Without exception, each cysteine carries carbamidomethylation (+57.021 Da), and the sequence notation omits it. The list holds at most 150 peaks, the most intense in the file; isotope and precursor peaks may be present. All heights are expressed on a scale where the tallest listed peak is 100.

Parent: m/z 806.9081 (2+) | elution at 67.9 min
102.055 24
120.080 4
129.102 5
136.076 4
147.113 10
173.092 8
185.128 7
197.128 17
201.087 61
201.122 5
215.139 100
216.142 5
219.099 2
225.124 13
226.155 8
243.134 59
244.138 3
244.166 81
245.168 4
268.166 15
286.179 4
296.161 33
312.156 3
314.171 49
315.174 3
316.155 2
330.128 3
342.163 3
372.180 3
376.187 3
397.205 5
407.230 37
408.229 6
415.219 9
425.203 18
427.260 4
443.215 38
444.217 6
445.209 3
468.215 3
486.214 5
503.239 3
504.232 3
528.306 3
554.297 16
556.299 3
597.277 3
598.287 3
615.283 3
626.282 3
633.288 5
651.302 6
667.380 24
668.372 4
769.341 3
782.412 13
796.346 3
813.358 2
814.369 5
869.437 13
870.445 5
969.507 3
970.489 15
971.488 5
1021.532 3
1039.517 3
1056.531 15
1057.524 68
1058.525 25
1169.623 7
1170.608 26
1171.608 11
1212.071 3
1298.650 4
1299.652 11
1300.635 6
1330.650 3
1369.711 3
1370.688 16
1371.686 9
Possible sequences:
#1 ELAEISTSN[Deamidated]LFYPK: confident, 99%
Error: -1.0 ppm
Share of listed intensity explained: 84%
Cleavages seen: 12 of 13
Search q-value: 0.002
Species: Plasmodium falciparum
Observed mass: 1611.802 Da
Order taken from the database: E1-L2
Assignments: 147.113: y1, 244.166: y2, 407.230: y3, 554.297: y4, 667.380: y5, 782.412: y6, 869.437: y7, 970.489: y8, 1057.524: y9, 1170.608: y10, 1299.652: y11, 1370.688: y12, 243.134: b2, 314.171: b3, 443.215: b4, 556.299: b5, 129.102: y1-H2O, 226.155: y2-H2O, 1039.517: y9-H2O, 225.124: b2-H2O, 296.161: b3-H2O, 425.203: b4-H2O, 102.055: a1, 215.139: a2, 286.179: a3, 415.219: a4, 528.306: a5, 173.092: internal AE-CO, 185.128: internal LA, 201.087: internal AE, 201.122: internal IS, 376.187: internal N[Deamidated]LF, 120.080: F immonium, 136.076: Y immonium, 216.142: a2 M+1, 244.138: b2 M+1, 245.168: y2 M+1, 315.174: b3 M+1, 408.229: y3 M+1, 444.217: b4 M+1, 870.445: y7 M+1, 971.488: y8 M+1, 1058.525: y9 M+1, 1171.608: y10 M+1, 1371.686: y12 M+1

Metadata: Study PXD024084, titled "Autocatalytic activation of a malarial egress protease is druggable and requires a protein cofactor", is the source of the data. The sample is from Plasmodium falciparum 3D7. Digestion was done with trypsin. Fragmentation: HCD; instrument: Orbitrap Fusion Lumos.